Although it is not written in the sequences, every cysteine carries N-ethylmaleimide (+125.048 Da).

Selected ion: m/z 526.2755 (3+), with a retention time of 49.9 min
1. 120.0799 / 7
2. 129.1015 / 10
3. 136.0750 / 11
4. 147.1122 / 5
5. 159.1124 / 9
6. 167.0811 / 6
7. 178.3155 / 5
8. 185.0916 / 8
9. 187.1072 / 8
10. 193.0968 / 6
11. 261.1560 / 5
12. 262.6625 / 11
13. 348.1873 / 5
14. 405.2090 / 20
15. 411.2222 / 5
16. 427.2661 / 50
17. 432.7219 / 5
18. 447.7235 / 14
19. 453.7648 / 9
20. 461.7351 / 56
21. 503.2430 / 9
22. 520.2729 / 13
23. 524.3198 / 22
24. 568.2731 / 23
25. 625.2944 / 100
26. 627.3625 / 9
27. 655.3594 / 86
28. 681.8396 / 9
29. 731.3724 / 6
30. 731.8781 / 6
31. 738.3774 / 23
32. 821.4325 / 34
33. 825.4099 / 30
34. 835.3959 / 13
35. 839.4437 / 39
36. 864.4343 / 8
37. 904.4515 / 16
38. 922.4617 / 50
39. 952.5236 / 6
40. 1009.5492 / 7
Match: KGQLPMPSIGYGSNK
Match probability: 0.99
Monoisotopic mass: 1575.8079 Da
Bonds covered: 11 of 14
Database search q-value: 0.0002
Precursor neutral mass: 1575.805 Da
Peak assignments: 625.2944 is y6; 655.3594 is b6; 461.7351 is y9(2+); 922.4617 is y9; 427.2661 is b4; 839.4437 is b8; 821.4325 is b8-H2O; 825.4099 is y8; 568.2731 is y5; 738.3774 is y7; 524.3198 is b5; 405.2090 is y4; 904.4515 is y9-H2O; 520.2729 is precursor-H2O(3+); 136.0750 is imm(Y); 262.6625 is b5(2+); 129.1015 is y1-H2O; 627.3625 is a6; 185.0916 is int PS; 1009.5492 is b10; 952.5236 is b9; 167.0811 is int PS-H2O; 147.1122 is y1; 261.1560 is y2; 411.2222 is b8-H2O(2+); 348.1873 is y3

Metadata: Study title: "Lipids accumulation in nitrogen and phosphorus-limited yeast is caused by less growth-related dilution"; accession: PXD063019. Species in the dataset: Yarrowia lipolytica and Rhodotorula toruloides. Conditions of this sample: strain: IFO0880; material: cells; method: label-free data-dependent acquisition, Orbitrap Fusion Lumos. Cleaved with trypsin. How were the ions fragmented? By HCD.